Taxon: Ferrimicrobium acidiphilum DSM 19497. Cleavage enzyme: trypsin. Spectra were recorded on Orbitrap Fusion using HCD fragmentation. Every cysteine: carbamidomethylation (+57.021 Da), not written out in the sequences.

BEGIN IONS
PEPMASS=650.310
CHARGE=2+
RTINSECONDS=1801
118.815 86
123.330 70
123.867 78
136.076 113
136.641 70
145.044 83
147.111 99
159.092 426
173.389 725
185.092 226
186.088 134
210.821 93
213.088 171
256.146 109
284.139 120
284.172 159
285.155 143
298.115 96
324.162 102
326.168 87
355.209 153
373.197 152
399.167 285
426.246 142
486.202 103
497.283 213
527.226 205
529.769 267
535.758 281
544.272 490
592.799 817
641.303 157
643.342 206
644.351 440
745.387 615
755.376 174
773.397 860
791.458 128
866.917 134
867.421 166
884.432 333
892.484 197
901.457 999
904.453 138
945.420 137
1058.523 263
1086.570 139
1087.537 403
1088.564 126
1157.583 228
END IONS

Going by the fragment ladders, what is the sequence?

For the precursor at m/z 650.310 in charge state 2+, the neutral mass is 1298.605 Da.

y series, C-terminal end first, starting from the mass of water plus a proton (19.018):
y1 147.111: +128.093 = K
y2 284.172: +137.061 = H
y3 355.209: +71.037 = A
y4 426.246: +71.037 = A
y5 497.283: +71.037 = A
y6 644.351: +147.068 = F
y7 773.397: +129.046 = E
y8 901.457: +128.060 = Q
y9 1087.537: +186.080 = W
From the last y ion up to MH+: 212.08 = perhaps D + P (order unknown)

From a start of one proton (1.007), the b ions read from the N-terminal end:
b2 213.088: +212.081 = perhaps D + P (order unknown)
b3 399.167: +186.079 = W
b4 527.226: +128.059 = Q
b(n) 945.420: +418.194 = residues not identified by this step
Going from the last b ion to the whole peptide (MH+ minus water): 336.18 = residues not identified by this step

These steps get as far as [212.081 Da]WQEFAAAHK, leaving the gaps open.

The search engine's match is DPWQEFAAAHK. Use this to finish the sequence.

212.081 Da is DP, whose residues add up to 212.080.
Calculated mass 1298.604 Da; observed 1298.605 Da.

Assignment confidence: 99%
Assignments:
y1	147.111
immonium W	159.092
a2	185.092
b2	213.088
internal-PW-CO	256.146
internal-PW	284.139
y2	284.172
y3	355.209
b3	399.167
y4	426.246
y5	497.283
b4	527.226
y9-NH3++	535.758
y9++	544.272
y10++	592.799
precursor-H2O++	641.303
y6	644.351
y7-H2O	755.376
y7	773.397
y8-NH3	884.432
y8	901.457
b8	945.420
y9	1087.537